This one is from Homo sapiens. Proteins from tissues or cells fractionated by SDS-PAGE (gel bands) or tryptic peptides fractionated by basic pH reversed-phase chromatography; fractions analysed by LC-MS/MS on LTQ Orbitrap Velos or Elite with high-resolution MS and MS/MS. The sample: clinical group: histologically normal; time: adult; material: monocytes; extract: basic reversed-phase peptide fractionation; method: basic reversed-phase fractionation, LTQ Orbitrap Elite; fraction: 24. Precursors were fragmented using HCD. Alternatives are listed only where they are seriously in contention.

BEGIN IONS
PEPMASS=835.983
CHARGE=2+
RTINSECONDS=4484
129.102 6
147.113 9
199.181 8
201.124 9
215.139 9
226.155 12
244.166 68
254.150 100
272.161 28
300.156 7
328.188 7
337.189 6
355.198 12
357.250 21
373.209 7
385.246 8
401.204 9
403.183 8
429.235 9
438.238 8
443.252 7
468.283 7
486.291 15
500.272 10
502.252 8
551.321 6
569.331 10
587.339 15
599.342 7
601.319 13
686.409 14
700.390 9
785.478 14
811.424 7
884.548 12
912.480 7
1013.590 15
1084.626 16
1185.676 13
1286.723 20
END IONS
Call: ASLLTTAEVVVTEIPK, probability 99%
PTMs: none | Elemental formula: C75H131N17O25 | Calculated monoisotopic mass: 1669.9502 Da | Share of listed intensity explained: 81% | From protein: 60 kDa heat shock protein, mitochondrial (HSPD1, P10809) | Protein positions: 536-551 | Observed mass: 1669.951 Da
Labelled peaks: b_3-H2O at 254.150, y_2 at 244.166, b_3 at 272.161, y_3 at 357.250, y_12 at 1286.723, b_11 at 1084.626, b_6 at 587.339, y_9 at 1013.590, b_5 at 486.291, y_7 at 785.478, y_6 at 686.409, b_12 at 1185.676, y_8 at 884.548, y_2-H2O at 226.155, b_6-H2O at 569.331, int. VVTE at 429.235, int. TAEV at 401.204, y_1 at 147.113, int. LT at 215.139, int. SL at 201.124, int. TTAE at 403.183, b_4 at 385.246, int. VTEI at 443.252, int. EVV at 328.188, int. AEV at 300.156, b_5-H2O at 468.283, y_1-H2O at 129.102